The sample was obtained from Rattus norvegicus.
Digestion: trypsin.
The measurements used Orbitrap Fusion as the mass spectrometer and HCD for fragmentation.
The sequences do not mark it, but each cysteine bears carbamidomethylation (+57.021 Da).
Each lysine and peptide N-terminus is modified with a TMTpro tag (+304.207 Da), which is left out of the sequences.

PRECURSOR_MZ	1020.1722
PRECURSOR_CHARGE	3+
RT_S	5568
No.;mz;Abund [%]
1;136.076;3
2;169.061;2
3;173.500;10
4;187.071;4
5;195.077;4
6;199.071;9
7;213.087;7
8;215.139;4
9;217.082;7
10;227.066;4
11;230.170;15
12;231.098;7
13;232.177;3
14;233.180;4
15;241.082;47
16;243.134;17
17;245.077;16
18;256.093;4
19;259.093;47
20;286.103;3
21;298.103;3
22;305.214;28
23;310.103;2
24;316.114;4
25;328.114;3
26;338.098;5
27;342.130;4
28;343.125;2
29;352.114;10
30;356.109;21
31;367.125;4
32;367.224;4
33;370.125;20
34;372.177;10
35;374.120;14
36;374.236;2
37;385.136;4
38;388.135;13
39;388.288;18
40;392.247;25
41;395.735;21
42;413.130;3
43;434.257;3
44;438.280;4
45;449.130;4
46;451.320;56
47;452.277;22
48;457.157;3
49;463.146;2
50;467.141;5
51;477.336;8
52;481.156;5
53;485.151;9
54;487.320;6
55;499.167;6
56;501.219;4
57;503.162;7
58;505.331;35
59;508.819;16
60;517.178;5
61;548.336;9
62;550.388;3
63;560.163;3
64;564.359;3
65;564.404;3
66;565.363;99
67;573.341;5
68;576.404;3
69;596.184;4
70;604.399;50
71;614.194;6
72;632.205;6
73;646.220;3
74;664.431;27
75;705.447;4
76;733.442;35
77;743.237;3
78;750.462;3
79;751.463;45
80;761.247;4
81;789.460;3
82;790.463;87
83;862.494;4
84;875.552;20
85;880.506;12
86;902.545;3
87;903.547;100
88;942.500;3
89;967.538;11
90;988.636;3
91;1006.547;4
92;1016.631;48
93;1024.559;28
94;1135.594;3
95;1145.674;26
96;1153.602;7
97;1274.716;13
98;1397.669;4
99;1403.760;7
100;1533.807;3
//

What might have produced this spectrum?
#1 SIVEGIIEEEEEDEEGSESVNK [99%]

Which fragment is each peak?
169.061 int(EG-H2O); 187.071 int(EG); 199.071 int(SE-H2O); 215.139 int(IE-CO); 217.082 int(SE); 227.066 int(ED-H2O); 231.098 int(EE-CO); 241.082 int(EE-H2O); 243.134 int(IE); 245.077 int(ED); 259.093 int(EE); 298.103 int(EEG-H2O); 305.214 intact tag; 316.114 int(EEG); 356.109 int(EED-H2O); 370.125 int(EEE-H2O); 372.177 int(IEE); 374.120 int(EED); 388.135 int(EEE); 392.247 b1; 451.320 y1; 477.336 a2; 487.320 b2-H2O; 501.219 int(IEEE); 503.162 int(EEED); 505.331 b2; 517.178 int(EEEE); 548.336 y2-NH3; 565.363 y2; 576.404 a3; 604.399 b3; 664.431 y3; 705.447 a4; 733.442 b4; 751.463 y4; 790.463 b5; 862.494 y5-H2O; 875.552 a6; 880.506 y5; 903.547 b6; 967.538 y6; 988.636 a7; 1006.547 y7-H2O; 1016.631 b7; 1024.559 y7; 1135.594 y8-H2O; 1145.674 b8; 1153.602 y8; 1274.716 b9; 1397.669 y10; 1403.760 b10